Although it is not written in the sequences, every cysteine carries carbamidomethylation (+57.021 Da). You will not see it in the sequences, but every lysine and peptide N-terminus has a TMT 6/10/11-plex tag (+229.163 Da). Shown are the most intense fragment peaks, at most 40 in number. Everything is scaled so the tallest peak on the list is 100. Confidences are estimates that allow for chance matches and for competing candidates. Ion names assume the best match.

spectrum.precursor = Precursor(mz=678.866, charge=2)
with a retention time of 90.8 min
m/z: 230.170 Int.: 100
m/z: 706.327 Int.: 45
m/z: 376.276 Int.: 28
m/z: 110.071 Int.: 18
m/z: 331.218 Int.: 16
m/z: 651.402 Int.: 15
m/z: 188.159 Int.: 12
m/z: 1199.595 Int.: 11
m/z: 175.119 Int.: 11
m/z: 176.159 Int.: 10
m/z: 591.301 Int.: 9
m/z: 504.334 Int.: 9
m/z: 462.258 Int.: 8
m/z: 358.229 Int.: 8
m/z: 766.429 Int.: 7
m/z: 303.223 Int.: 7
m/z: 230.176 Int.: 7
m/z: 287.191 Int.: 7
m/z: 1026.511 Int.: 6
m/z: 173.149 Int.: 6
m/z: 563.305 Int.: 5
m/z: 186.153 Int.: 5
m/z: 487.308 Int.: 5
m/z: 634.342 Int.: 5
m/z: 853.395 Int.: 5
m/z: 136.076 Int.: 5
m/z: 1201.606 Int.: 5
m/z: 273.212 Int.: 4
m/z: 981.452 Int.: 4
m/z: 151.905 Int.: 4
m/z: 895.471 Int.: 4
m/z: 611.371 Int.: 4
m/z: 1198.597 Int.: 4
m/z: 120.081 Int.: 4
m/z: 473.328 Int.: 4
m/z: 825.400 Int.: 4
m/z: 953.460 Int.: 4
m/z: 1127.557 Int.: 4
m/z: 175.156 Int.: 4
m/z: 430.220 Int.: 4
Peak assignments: 230.170 (intact tag), 706.327 (b4), 376.276 (y1), 331.218 (b1), 651.402 (y3), 591.301 (b3), 504.334 (y2), 462.258 (b2), 766.429 (y4), 303.223 (a1), 1026.511 (y6), 563.305 (a3), 487.308 (y2-17), 853.395 (b5), 981.452 (b6), 895.471 (y5), 120.081 (immonium F), 825.400 (a5), 953.460 (a6)
Candidate peptides:
* TMEDFQK: 99%
Chemical formula: C54[13C]8H99N11[15N]2O18S
Theoretical neutral mass: 1355.7161 Da
Bond coverage: 6 of 6
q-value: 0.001
Neutral mass: 1355.717 Da
Peptide ends: one end was not made by the enzyme
Order taken from the database: none

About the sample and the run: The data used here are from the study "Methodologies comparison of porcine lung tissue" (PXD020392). This sample is of Sus scrofa domesticus origin. Conditions of this sample: material: lung tissue; tmt mix: control and hydrogen sulfide inhalation lung samples; fraction: fraction 4. Enzyme: trypsin. Spectra from Orbitrap Fusion Lumos, fragmentation method HCD.